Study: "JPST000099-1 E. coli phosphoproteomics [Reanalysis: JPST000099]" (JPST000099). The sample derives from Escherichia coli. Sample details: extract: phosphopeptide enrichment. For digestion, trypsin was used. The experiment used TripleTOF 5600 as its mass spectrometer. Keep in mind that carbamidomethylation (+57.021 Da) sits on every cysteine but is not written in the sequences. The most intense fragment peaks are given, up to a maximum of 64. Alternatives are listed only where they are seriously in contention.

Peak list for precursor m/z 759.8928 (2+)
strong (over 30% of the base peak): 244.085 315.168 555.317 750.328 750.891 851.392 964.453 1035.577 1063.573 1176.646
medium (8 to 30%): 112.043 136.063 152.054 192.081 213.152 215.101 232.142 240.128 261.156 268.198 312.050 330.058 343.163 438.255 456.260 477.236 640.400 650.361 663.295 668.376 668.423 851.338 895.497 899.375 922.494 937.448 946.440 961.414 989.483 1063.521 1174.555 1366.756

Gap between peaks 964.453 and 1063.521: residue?
The gap equals 99.068 and corresponds to valine (V), which has a residue mass of 99.068.

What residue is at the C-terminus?
K, lysine.

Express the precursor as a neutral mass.
The neutral mass is 1517.771 Da, from (m/z − 1.00728) × 2.

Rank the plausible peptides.
GADVLVLTSGQ(+0.98)TDNK [0.95]

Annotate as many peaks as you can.
| m/z | ion |
|---|---|
| 261.156 | y2 |
| 315.168 | a4 |
| 343.163 | b4 |
| 477.236 | y4 |
| 555.317 | b6 |
| 663.295 | y6 |
| 750.328 | y7 |
| 750.891 | p-H2O(2+) |
| 895.497 | b10-H2O |
| 946.440 | y9-H2O |
| 964.453 | y9 |
| 1063.521 | y10 |

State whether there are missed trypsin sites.
No.

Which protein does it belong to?
Uncharacterized protein YahO (yahO, P75694), residues 66 to 80.